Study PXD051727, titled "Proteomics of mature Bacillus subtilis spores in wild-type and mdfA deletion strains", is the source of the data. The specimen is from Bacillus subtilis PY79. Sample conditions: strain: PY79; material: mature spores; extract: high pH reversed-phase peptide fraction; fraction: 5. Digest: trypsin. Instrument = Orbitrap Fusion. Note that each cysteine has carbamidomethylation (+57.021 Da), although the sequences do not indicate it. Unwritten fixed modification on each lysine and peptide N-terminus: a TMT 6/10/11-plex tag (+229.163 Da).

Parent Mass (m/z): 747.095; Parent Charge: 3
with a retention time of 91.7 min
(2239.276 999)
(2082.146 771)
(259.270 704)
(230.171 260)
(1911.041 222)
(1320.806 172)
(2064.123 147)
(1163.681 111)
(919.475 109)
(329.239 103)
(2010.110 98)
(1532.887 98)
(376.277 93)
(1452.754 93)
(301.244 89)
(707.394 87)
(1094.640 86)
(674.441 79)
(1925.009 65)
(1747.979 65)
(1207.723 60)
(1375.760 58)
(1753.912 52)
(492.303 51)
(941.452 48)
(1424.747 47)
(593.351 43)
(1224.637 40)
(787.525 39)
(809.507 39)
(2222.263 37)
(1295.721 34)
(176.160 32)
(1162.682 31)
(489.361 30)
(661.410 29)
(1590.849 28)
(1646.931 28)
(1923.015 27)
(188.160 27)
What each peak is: y1 +K 376.277 | y2 +L 489.361 | y5 +GGA 674.441 | y6 +I 787.525 | y9 +GVE(na) 1094.640 | y10 +I 1207.723 | y11 +I 1320.806 | y13 +PD 1532.887 | y14 +N 1646.931 | y15 +T 1747.979 | y16 +Y 1911.041 | b1 +V 329.239 | b2 +Y 492.303 | b3 +T 593.351 | b4 +N 707.394 | b6 +PD 919.475 | b11 1452.754 | a1 301.244 | prec 2239.276 | intact tag 230.171
Suggested sequence: VYTNPDIIGVEIGGALK and a sodium ion in place of a proton (+21.982 Da), position not fixed by the fragments
Reliability: 90%
From protein: Glycerol-3-phosphate dehydrogenase [NAD(P)+] (gpsA, P46919) | Location: 176-192 | Species: Bacillus subtilis